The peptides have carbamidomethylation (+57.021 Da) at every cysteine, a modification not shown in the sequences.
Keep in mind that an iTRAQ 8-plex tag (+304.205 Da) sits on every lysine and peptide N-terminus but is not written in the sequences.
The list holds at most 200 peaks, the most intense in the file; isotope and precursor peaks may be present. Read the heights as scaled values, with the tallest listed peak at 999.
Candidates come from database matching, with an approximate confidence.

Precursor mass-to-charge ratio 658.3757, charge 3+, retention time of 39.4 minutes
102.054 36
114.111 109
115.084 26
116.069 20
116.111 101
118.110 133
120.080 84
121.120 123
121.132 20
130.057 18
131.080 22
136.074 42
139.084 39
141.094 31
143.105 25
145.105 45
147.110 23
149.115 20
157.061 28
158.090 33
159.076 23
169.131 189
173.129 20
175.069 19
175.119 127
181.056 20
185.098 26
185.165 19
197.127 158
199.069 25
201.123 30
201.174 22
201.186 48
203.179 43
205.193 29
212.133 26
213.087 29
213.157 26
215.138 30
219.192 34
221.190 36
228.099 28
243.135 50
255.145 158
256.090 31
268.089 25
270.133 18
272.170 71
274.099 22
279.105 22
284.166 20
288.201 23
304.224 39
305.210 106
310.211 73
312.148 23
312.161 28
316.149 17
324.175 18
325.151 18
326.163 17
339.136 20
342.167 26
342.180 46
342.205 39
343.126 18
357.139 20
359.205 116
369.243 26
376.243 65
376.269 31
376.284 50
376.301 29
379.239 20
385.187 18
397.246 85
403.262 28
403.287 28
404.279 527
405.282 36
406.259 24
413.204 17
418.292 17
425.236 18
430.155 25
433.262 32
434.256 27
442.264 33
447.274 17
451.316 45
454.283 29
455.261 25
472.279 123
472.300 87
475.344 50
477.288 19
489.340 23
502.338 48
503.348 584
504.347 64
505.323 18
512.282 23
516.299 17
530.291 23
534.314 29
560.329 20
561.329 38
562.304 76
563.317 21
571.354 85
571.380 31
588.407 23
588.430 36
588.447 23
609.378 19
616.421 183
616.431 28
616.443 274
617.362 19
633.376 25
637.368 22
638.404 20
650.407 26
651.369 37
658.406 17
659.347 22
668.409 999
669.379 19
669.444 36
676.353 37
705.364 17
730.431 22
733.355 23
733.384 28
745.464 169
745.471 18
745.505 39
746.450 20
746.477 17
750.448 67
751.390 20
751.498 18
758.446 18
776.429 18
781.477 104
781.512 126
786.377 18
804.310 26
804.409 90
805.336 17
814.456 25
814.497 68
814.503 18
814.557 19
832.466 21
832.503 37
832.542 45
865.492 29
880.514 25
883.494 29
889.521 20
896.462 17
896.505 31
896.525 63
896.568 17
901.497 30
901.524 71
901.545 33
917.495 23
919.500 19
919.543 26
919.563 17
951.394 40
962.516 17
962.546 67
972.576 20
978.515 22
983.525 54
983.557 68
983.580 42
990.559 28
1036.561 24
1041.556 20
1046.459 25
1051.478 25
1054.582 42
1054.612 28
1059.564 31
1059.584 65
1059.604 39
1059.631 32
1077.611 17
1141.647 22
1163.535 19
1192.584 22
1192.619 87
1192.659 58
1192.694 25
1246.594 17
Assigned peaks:
mz,ion
175.119,y1 +R
272.170,y2 +P
359.205,y3 +S
472.279,y4 +L
571.354,y5 +V
668.409,y6 +P
781.477,y7 +I
896.525,y8 +D
983.557,y9 +S
1054.582,y10 +A
404.279,b1 +V
503.348,b2 +V
616.431,b3 +L
745.464,b4 +E
832.503,b5 +S
919.543,b6 +S
990.559,b7 +A
1077.611,b8 +S
1192.619,b9 +D
158.090,y1-NH3
255.145,y2-NH3
342.180,y3-NH3
454.283,y4-H2O
455.261,y4-NH3
650.407,y6-H2O
651.369,y6-NH3
1036.561,y10-H2O
562.304,y11-H2O(2+)
776.429,y15-H2O(2+)
814.497,b5-H2O
901.524,b6-H2O
972.576,b7-H2O
1059.604,b8-H2O
376.284,a1
475.344,a2
588.430,a3
131.080,int(SA-CO)
157.061,int(SS-H2O)
159.076,int(SA)
169.131,int(PV-CO)
173.129,int(LS-CO)
175.069,int(SS)
185.165,int(VL-CO)
197.127,int(PV)
201.123,int(LS)
213.157,int(VL)
215.138,int(LE-CO)
243.135,int(LE)
310.211,int(IPV)
316.149,int(SDI)
413.204,int(SDIP)
425.236,int(DIPV)
102.054,immonium E
305.210,whole tag
114.111,tag reporter
116.111,tag reporter
118.110,tag reporter
121.120,tag reporter
405.282,b1 isotope
504.347,b2 isotope
ID: VVLESSASDIPVLSPR (prob. 99%)
Mods: only the fixed ones
Molecular formula: C80[13C]7H149N22[15N]O28
Bond coverage: 15 of 15
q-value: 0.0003
Source protein: Utrophin (UTRN, A0ABI7X2K6)
Position in protein: 2210-2225
Precursor neutral mass: 1972.105 Da
Residues the ladder does not order: none

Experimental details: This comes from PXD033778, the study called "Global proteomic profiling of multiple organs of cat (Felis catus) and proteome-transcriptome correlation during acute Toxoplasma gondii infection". The sample was sourced from Felis catus. Protein cleavage by trypsin. These spectra were measured on TripleTOF 5600.